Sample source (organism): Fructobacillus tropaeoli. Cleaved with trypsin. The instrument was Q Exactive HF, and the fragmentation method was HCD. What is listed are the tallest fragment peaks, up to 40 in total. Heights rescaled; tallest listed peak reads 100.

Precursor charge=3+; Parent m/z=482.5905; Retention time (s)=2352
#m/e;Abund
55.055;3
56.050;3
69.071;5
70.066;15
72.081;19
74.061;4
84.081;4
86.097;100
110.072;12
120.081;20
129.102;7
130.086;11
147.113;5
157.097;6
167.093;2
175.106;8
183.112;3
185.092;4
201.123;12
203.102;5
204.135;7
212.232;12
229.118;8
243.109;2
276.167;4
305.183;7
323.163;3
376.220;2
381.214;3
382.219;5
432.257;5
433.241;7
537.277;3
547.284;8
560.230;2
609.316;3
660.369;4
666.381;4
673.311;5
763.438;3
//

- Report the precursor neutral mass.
  The calculation (m/z − 1.00728) × 3 returns 1444.750 Da.

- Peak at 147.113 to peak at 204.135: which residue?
  A difference of 57.022 is observed; it matches glycine (G), residue mass 57.021.

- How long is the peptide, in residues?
  Residue count: 14.

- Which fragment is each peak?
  [(147.113, "y1"), (74.061, "y1++"), (204.135, "y2"), (305.183, "y3"), (376.220, "y4"), (433.241, "y5"), (547.284, "y6"), (660.369, "y7"), (560.230, "b5"), (673.311, "b6"), (129.102, "y1-H2O"), (130.086, "y1-NH3"), (609.316, "b6-CH4SO"), (243.109, "int. NGA"), (84.081, "immonium K-NH3"), (86.097, "immonium L/I"), (110.072, "immonium H"), (120.081, "immonium F")]

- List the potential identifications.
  {"FGHM(ox)ALIINGATGK": "99%"}

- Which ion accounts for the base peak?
  The signal at m/z 86.097 corresponds to immonium L/I, namely the immonium ion of leucine or isoleucine.

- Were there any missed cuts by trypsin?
  There are none.